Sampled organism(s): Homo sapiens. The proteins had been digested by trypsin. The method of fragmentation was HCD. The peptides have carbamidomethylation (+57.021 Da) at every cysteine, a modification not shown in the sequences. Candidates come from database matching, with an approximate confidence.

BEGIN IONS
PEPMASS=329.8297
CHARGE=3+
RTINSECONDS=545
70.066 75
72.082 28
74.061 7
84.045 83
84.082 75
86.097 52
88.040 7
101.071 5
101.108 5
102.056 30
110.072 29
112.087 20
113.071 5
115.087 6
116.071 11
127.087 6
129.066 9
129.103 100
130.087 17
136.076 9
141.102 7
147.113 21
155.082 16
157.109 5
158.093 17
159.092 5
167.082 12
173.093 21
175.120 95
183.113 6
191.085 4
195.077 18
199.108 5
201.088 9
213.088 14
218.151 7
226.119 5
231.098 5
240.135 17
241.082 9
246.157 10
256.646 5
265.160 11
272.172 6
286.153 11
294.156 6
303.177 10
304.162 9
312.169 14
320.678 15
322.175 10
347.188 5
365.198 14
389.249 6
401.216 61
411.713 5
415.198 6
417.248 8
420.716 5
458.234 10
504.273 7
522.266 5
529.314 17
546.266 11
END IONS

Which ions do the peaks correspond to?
{"70.07": "immonium P", "84.05": "immonium E-H2O", "84.08": "immonium K-NH3", "101.11": "immonium K", "102.06": "a1", "112.09": "immonium R-NH3", "157.11": "y1-H2O", "158.09": "y1-NH3", "175.12": "y1", "231.10": "a2", "241.08": "b2-H2O", "256.65": "y4-NH3²⁺", "265.16": "y4²⁺", "286.15": "y2-H2O", "304.16": "y2", "320.68": "y5-H2O²⁺", "365.20": "y6²⁺", "401.22": "y3", "420.72": "y7-H2O²⁺", "529.31": "y4"}

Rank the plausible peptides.
EEAEKPER
Estimated confidence: 99%

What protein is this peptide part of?
Glucosidase 2 subunit beta (PRKCSH, P14314), residues 181 to 188.

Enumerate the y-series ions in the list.
y1, y2, y3, y4 and y6.